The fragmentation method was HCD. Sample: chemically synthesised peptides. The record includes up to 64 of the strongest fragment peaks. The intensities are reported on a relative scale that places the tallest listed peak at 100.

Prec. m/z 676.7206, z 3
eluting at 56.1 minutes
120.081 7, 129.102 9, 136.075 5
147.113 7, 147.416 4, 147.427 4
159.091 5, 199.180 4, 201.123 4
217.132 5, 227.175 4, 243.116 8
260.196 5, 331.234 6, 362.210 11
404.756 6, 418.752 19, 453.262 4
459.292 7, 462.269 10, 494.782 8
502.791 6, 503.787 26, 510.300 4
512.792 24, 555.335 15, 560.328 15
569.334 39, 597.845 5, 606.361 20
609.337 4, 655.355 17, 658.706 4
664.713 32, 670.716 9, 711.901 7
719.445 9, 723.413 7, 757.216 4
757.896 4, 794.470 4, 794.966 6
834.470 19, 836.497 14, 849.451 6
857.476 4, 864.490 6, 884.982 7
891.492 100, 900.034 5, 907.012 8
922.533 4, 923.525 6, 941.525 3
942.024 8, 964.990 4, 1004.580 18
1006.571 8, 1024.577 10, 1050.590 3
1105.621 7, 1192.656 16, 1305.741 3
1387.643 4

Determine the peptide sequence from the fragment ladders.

Neutral precursor mass: 2027.140 Da, from m/z 676.7206 at charge 3+.

y ladder from the C-terminus, baseline water + proton = 19.018:
y1 147.113: +128.095 = K
y2 260.196: +113.083 = L/I
y3 331.234: +71.038 = A
y4 459.292: +128.058 = Q
y5 606.361: +147.069 = F
y6 719.445: +113.084 = L/I
y7 834.470: +115.025 = D
y8 891.492: +57.022 = G
y9 1004.580: +113.088 = L/I
y10 1105.621: +101.041 = T
y11 1192.656: +87.035 = S
y12 1305.741: +113.085 = L/I
Difference between MH+ and the last y ion: 722.41 = a gap that this step does not resolve

For the b series, read from the N-terminus and start from a proton (1.007):
b ion 723.413: +722.406 = a gap that this step does not resolve
b ion 836.497: +113.084 = L/I
b ion 923.525: +87.028 = S
b ion 1024.577: +101.052 = T

So far the sequence reads [gap 722.406]LSTLGDLFQALK, with masses in place of the unread parts. Mass does not tell L from I, so L stands for either.

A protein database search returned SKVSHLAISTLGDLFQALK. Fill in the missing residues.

The gap of 722.406 is SKVSHLA, calculated 722.408.
Peptide mass: 2027.142 Da (calculated).

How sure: 0.99
Peak identities:
120.081	imm. F
129.102	y1-18
147.113	y1
201.123	internal-IS
260.196	y2
331.234	y3
362.210	b7(2+)
418.752	b8(2+)
453.262	b9-18(2+)
459.292	y4
462.269	b9(2+)
502.791	y9(2+)
503.787	b10-18(2+)
512.792	b10(2+)
560.328	b11-18(2+)
569.334	b11(2+)
597.845	b12(2+)
606.361	y5
655.355	b13(2+)
670.716	parent-18(3+)
711.901	b14(2+)
719.445	y6
723.413	b7
834.470	y7
836.497	b8
857.476	y16(2+)
884.982	b17(2+)
891.492	y8
907.012	y17(2+)
923.525	b9
941.525	b18(2+)
942.024	b18(2+) M+1
1004.580	y9
1006.571	b10-18
1024.577	b10
1105.621	y10
1192.656	y11
1305.741	y12